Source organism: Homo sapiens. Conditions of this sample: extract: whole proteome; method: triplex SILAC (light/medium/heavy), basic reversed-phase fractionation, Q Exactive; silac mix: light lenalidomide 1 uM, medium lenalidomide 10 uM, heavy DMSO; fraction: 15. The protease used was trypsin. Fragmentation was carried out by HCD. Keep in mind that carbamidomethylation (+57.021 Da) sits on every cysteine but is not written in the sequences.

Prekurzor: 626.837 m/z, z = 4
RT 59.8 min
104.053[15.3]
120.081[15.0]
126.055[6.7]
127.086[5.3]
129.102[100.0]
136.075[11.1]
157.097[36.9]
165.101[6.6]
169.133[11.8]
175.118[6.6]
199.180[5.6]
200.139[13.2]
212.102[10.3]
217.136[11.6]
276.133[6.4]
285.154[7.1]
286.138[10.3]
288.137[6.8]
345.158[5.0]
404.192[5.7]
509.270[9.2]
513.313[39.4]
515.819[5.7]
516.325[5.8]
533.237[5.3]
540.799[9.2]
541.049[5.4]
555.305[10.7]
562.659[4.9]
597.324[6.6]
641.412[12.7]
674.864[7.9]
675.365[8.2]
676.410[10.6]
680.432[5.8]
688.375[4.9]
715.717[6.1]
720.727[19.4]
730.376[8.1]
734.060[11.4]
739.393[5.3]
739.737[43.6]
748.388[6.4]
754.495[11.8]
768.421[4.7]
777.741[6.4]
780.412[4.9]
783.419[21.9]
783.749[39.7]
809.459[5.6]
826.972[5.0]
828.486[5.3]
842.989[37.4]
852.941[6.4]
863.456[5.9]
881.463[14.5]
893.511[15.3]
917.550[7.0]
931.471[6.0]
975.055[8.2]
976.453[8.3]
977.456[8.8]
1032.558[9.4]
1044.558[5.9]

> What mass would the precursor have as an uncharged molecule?
With 1.00728 as the proton mass, (m/z − 1.00728) × 4 = 2503.319 Da.

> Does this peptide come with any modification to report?
Yes. The peptide carries the following: carbamylation on the N-terminus.

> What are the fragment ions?
y1+ 175.118, y4+ 513.313, y5+ 641.412, y6+ 754.495, y7+ 917.550, y8++ 515.819, y14++ 842.989, y15++ 893.511, y16++ 975.055, y17+++ 688.375, y18+++ 720.727, y18++++ 540.799, y19+++ 739.737, y20+++ 783.419, b1+ 157.097, b2+ 288.137, b3+ 345.158, a1+ 129.102, int(PN) 212.102, Imm-M 104.053, Imm-Y 136.075, y8++ 13C 516.325, y18++++ 13C 541.049, y20+++ 13C 783.749

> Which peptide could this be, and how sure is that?
* (carb)-IMGPNYTPGKKEDLYLKPIQR, 99%